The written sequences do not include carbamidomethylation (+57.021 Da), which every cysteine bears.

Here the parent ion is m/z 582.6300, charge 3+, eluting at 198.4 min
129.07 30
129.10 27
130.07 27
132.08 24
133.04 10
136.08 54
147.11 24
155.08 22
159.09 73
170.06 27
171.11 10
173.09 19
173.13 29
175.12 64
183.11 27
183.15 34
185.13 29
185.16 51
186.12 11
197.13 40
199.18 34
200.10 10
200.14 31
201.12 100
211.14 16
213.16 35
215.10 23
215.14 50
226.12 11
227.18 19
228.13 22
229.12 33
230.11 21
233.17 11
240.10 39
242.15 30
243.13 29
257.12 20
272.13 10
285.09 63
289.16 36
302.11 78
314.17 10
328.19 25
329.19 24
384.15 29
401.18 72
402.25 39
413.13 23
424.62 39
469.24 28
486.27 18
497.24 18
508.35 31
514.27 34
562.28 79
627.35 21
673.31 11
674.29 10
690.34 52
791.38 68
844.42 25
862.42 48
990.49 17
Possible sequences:
1. WDVLIQQATQCLNR isolated at M+1 - highly likely
Intensity explained: 38%
Protein match: Heterogeneous nuclear ribonucleoprotein U-like protein 1 (HNRNPUL1, Q9BUJ2)
Location: 477-490
Organism: Homo sapiens
Residues whose order the peaks leave open: W1-D2
Annotated peaks:
mz,ion
133.04,imm(C(cam))
159.09,imm(W)
175.12,y1
272.13,y2-NH3
289.16,y2
302.11,b2
328.19,internal-DVL
401.18,b3
402.25,y3
486.27,a4
514.27,b4
562.28,y4
627.35,b5
673.31,y5-NH3
690.34,y5
791.38,y6
844.42,y7-H2O
862.42,y7
990.49,y8

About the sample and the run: The sample was taken from Homo sapiens. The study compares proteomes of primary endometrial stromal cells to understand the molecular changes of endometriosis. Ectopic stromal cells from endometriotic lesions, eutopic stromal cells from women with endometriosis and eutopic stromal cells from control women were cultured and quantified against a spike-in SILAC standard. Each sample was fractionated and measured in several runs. Digest: trypsin. Fragmentation = HCD.